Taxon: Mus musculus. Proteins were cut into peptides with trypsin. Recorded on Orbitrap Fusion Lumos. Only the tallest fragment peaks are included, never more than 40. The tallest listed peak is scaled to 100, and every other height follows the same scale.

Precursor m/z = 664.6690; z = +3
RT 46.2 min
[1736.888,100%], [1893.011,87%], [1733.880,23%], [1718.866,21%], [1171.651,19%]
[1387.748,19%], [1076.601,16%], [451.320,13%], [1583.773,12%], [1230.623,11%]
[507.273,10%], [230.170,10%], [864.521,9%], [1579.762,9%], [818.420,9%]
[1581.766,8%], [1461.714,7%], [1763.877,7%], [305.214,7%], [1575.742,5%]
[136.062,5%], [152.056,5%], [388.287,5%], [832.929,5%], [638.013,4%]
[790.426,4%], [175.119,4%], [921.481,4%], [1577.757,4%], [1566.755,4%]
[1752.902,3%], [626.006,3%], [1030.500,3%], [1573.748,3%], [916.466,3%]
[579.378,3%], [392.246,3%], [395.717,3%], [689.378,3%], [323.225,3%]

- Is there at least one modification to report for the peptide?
  Yes, the peptide has a TMTpro tag on the N-terminus, phosphorylation on S4 and a TMTpro tag on K11.

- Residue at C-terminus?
  Lysine, K.

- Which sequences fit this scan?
  [TMTpro]-SDIS[Phospho]EPDREQK[TMTpro], 0.99

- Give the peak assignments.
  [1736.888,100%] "?", [1893.011,87%] "?", [1733.880,23%] "?", [1718.866,21%] "?", [1171.651,19%] "?"
[1387.748,19%] "y9-H3PO4", [1076.601,16%] "y6", [451.320,13%] "y1", [1583.773,12%] "?", [1230.623,11%] "?"
[507.273,10%] "b2", [230.170,10%] "?", [864.521,9%] "y4", [1579.762,9%] "?", [818.420,9%] "b5-H3PO4"
[1581.766,8%] "?", [1461.714,7%] "?", [1763.877,7%] "?", [305.214,7%] "tag ion", [1575.742,5%] "?"
[136.062,5%] "?", [152.056,5%] "?", [388.287,5%] "?", [832.929,5%] "?", [638.013,4%] "?"
[790.426,4%] "?", [175.119,4%] "?", [921.481,4%] "?", [1577.757,4%] "?", [1566.755,4%] "?"
[1752.902,3%] "?", [626.006,3%] "?", [1030.500,3%] "b7-H3PO4", [1573.748,3%] "?", [916.466,3%] "?"
[579.378,3%] "y2", [392.246,3%] "b1", [395.717,3%] "?", [689.378,3%] "b4-H3PO4", [323.225,3%] "?"

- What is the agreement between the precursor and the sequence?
  We calculate m/z 664.6692, so the error is -0.3 ppm.